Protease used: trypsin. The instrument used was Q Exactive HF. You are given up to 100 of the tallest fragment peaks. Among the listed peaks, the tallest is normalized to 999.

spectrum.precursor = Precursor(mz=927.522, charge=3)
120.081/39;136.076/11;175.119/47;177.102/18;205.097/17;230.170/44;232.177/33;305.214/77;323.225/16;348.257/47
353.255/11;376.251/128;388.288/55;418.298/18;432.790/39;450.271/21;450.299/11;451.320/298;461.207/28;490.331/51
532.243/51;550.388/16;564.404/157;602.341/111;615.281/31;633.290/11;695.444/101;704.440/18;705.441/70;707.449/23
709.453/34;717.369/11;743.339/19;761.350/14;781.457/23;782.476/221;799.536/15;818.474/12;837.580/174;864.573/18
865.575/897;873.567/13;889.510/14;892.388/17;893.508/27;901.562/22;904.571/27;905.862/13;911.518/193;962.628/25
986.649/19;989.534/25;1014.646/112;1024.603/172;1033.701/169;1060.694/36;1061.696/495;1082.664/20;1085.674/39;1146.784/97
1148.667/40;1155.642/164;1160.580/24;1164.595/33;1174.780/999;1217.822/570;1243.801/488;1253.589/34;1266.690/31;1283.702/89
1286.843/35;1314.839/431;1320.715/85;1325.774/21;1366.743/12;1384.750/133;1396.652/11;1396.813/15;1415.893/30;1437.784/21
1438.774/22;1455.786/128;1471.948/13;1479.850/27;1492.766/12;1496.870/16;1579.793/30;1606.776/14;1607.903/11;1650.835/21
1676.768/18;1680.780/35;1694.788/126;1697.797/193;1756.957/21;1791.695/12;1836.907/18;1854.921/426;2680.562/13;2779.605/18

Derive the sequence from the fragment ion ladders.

Precursor neutral mass is 2779.544 Da (m/z 927.522, charge state 3+).

y-ion ladder, read starting at the C-terminus, from H2O plus a proton (19.018):
y1 451.320: +432.302 = K(+304.21)
y2 564.404: +113.084 = L/I
y3 695.444: +131.040 = M
y4 782.476: +87.032 = S
y5 911.518: +129.042 = E
y6 1024.603: +113.085 = L/I
y7 1155.642: +131.039 = M
y8 1283.702: +128.060 = Q
y9 1384.750: +101.048 = T
y10 1455.786: +71.036 = A
y11 1606.776: +150.990 = C(+47.98)
Subtracting the last y ion from MH+: 1173.78 = a stretch that the mass alone does not identify

b series, read from the N-terminus, starting from a proton (1.007):
b1 376.251: +375.244 = A with the terminal +304.21
b3 865.575: +489.324 = possibly G + K(+304.21) (order not shown)
b4 962.628: +97.053 = P
b5 1061.696: +99.068 = V
b6 1174.780: +113.084 = L/I
b7 1325.774: +150.994 = C(+47.98)
b8 1396.813: +71.039 = A
b 1756.957: +360.144 = a stretch that the mass alone does not identify

These steps get as far as [+304.2071]-A[489.324 Da]PVLC[+47.9847]ATQMLESMLK[+304.2071], leaving the gaps open. L is written for L/I.

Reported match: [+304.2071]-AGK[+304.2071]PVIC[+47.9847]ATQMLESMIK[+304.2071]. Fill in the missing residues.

GK[+304.2071] weighs 489.324, for the gap of 489.324.
The whole peptide comes to 2779.547 Da, against 2779.544 measured.

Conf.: very likely, 90%
Fragment annotation: b6 at 1174.78, b3 at 865.58, b5 at 1061.70, y1 at 451.32, y4 at 782.48, y5 at 911.52, a3 at 837.58, y6 at 1024.60, a5 at 1033.70, y7 at 1155.64, y2 at 564.40, y9 at 1384.75, b1 at 376.25, y10 at 1455.79, y3 at 695.44, a6 at 1146.78, y8 at 1283.70, tag ion at 305.21, GK[+304.2071] internal at 490.33, PVIC[+47.9847]A internal at 532.24, a1 at 348.26, PVIC[+47.9847] internal at 461.21, y5-H2O at 893.51, b9-H2O at 1479.85, b4 at 962.63, b7 at 1325.77, b11 at 1756.96, y10-H2O at 1437.78, b8 at 1396.81, y11 at 1606.78, y9-H2O at 1366.74, b10-H2O at 1607.90, PVIC[+47.9847]AT internal at 633.29